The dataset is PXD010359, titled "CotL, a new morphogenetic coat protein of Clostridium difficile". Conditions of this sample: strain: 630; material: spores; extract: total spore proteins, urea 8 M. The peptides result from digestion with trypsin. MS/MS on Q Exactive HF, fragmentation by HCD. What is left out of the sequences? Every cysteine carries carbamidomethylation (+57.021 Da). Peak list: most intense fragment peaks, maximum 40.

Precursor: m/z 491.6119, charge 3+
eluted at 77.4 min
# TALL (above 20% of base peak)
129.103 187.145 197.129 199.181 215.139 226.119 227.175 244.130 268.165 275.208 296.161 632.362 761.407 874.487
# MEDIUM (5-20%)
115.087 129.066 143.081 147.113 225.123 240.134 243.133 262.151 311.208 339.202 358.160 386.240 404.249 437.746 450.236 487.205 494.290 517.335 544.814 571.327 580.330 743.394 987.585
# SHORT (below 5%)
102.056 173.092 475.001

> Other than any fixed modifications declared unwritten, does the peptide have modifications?
No, there is none to report.

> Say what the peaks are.
mz,ion
147.11,y1
275.21,y2
404.25,y3
517.34,y4
632.36,y5
761.41,y6
874.49,y7
437.75,y7^2
494.29,y8^2
544.81,y9^2
580.33,y10^2
243.13,b2
129.10,y1-H2O
386.24,y3-H2O
743.39,y6-H2O
571.33,y10-H2O^2
225.12,b2-H2O
296.16,b3-H2O
102.06,a1
215.14,a2
115.09,int(AA-CO)
143.08,int(AA)
173.09,int(AT)
199.18,int(II-CO)
226.12,int(AAT-H2O)
227.18,int(II)
244.13,int(AAT)
358.16,int(IED)
487.21,int(EDIE)

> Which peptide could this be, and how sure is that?
ELAATIIEDIEKK (99%)